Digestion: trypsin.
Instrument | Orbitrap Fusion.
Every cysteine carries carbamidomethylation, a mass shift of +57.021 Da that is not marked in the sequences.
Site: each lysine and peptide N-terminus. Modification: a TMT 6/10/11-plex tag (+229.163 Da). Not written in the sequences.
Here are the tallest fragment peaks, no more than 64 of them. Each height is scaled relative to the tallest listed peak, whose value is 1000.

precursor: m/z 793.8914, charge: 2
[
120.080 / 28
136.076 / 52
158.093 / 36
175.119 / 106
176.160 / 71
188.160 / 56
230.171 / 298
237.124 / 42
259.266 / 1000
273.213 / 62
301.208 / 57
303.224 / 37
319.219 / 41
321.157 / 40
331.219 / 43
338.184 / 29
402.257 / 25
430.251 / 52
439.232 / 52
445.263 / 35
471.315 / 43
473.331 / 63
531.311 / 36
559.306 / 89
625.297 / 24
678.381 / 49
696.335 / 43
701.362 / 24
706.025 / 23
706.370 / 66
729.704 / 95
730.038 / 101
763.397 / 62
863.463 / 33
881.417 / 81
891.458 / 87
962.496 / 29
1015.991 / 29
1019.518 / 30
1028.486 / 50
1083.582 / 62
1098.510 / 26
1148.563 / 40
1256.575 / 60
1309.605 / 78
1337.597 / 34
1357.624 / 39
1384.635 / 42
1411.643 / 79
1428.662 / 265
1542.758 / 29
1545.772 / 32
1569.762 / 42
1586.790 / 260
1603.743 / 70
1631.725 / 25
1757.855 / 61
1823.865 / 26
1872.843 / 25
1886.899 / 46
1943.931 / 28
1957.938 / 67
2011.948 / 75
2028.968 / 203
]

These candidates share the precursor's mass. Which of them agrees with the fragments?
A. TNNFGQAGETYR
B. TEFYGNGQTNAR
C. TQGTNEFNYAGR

The answer is TNNFGQAGETYR, option A. Matched b and y fragment ions: 17 for A, 3 for B and 3 for C.

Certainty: very strong, 99%
What each peak is:
- 175.12: y1
- 338.18: y2
- 439.23: y3
- 625.30: y5
- 696.34: y6
- 881.42: y8
- 1028.49: y9
- 1256.58: y11
- 331.22: b1
- 445.26: b2
- 559.31: b3
- 706.37: b4
- 763.40: b5
- 891.46: b6
- 962.50: b7
- 1019.52: b8
- 1148.56: b9
- 158.09: y1-NH3
- 321.16: y2-NH3
- 303.22: a1
- 531.31: a3
- 678.38: a4
- 863.46: a6
- 1586.79: p
- 120.08: F immonium
- 136.08: Y immonium
- 230.17: tag ion